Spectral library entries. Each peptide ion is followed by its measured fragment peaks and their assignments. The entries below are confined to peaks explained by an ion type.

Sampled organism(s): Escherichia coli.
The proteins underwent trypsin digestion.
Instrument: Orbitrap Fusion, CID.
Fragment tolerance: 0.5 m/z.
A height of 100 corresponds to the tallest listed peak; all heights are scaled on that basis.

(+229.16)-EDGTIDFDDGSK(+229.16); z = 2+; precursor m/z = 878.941
376.22 6 y1
463.29 3 y2
474.16 47 b2
475.24 4 b2+i
520.30 65 y3
521.34 6 y3+i
531.21 3 b3
604.39 3 a4
617.35 2 y4-H2O
632.22 10 b4
635.35 41 y4
636.15 2 y4+i
717.52 4 a5
745.41 14 b5
750.32 7 y5
842.37 2 b6-H2O
860.54 88 b6
869.99 30 precursor-H2O^2
897.55 59 y6
994.48 2 y7-H2O
1007.44 7 b7
1012.47 20 y7
1013.42 2 y7+i
1122.52 49 b8
1123.60 7 b8+i
1125.64 12 y8
1219.47 5 b9-H2O
1226.63 3 y9
1237.59 100 b9
1265.59 5 y10-H2O
1283.57 59 y10
1294.55 3 b10
1363.60 3 b11-H2O
1380.59 2 y11-H2O
1398.59 11 y11
1399.58 6 y11+i
Probability: 99%

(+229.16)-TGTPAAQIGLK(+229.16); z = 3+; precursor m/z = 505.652
330.31 6 y4^2
364.85 11 b6^2
376.32 27 y1
377.27 4 y1+i
394.30 2 y5^2
428.92 15 b7^2
485.42 100 b8^2
489.35 19 y2
499.66 3 precursor-H2O^3
513.98 23 y8^2 or b9^2
528.38 3 y3-H2O
546.49 60 y3
570.42 40 b10^2
657.30 3 b5
659.45 5 y4
660.42 2 y4+i
728.41 3 b6
856.49 12 b7
857.51 3 b7+i
Probability: 99%

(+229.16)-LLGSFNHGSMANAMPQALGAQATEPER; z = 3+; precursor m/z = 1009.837
401.17 5 y3
672.82 13 b11^2
702.32 5 y6
729.96 23 b12^2
756.42 10 b13-H2O^2
765.38 100 b13^2
830.29 4 y7
830.83 48 b14^2
861.45 7 b6
901.43 7 y8
943.35 9 y18^2 or b16^2
958.42 22 y9
959.57 9 y9+i
978.84 18 b17^2
1035.60 7 b18^2
1071.59 8 y10
1072.61 4 y10+i
1099.59 6 b20^2
1163.48 5 b21^2
1199.03 5 b22^2
1314.35 20 b24^2
1367.66 84 y13
1368.60 36 y13+i
1498.75 9 y14
1499.68 7 y14+i
1660.76 15 b14
1661.74 4 b14+i
Probability: 99%

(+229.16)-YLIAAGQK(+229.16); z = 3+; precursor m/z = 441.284
252.73 22 y2^2
281.34 48 y3^2
316.71 38 y4^2
345.65 14 b4^2
352.23 12 y5^2
376.26 100 y1
377.27 11 y1+i
381.33 78 b5^2
409.84 80 b6^2
435.25 20 precursor-H2O^3
504.37 35 y2
505.47 8 y2+i
561.30 28 y3
619.34 16 b3
620.33 7 b3+i
690.40 57 b4
691.40 21 b4+i
761.47 62 b5
762.64 13 b5+i
818.48 12 b6
Probability: 99%